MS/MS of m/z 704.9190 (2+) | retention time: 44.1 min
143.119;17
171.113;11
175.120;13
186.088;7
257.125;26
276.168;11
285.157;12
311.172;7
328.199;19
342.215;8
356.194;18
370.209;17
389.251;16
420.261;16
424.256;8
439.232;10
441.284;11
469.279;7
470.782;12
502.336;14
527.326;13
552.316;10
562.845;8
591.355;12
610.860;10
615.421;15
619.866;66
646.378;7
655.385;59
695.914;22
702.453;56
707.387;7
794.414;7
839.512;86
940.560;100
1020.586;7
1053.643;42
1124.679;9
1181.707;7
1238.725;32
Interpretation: VAGGALTHSLLLTR, probability 0.99
PTMs: none
Calculated monoisotopic mass: 1407.8198 Da
Intensity explained: 95%
Backbone bonds with an ion: 13 of 13
Source protein: ATPase PAAT (PAAT, Q9H8K7)
Protein positions: 22-35
Organism: Homo sapiens
Precursor neutral mass: 1407.823 Da
Identified fragments:
143.119;17 = a2
171.113;11 = b2
175.120;13 = y1
186.088;7 = int. AGG
257.125;26 = int. AGGA
276.168;11 = y2
285.157;12 = b4
311.172;7 = unknown
328.199;19 = a5
342.215;8 = unknown
356.194;18 = b5
370.209;17 = unknown
389.251;16 = y3
420.261;16 = y7^2
424.256;8 = unknown
439.232;10 = int. LTHS
441.284;11 = a6
469.279;7 = b6
470.782;12 = y8^2
502.336;14 = y4
527.326;13 = y9^2
552.316;10 = b7-18
562.845;8 = y10^2
591.355;12 = y11^2
610.860;10 = y12-18^2
615.421;15 = y5
619.866;66 = y12^2
646.378;7 = y13-18^2
655.385;59 = y13^2
695.914;22 = precursor-18^2
702.453;56 = y6
707.387;7 = b8
794.414;7 = b9
839.512;86 = y7
940.560;100 = y8
1020.586;7 = b11
1053.643;42 = y9
1124.679;9 = y10
1181.707;7 = y11
1238.725;32 = y12

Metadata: Taxon: Homo sapiens. MS/MS fragmentation: HCD.